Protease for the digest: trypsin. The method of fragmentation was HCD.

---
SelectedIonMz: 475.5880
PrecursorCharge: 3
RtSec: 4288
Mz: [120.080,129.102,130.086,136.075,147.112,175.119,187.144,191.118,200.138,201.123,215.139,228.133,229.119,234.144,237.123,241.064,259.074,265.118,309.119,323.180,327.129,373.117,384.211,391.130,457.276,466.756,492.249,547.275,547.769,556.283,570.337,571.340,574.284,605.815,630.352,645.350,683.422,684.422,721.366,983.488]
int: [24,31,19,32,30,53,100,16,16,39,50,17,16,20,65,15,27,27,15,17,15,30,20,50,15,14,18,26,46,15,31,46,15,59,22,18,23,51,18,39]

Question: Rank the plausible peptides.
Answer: TLVQSEHNILDR (0.99)

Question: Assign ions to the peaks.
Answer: y1 175.12, a2 187.14, b2 215.14, y6 2+ 384.21, y8 2+ 492.25, y9-H2O 2+ 547.28, y9-NH3 2+ 547.77, y9 2+ 556.28, y10 2+ 605.82, y5 630.35, y8 983.49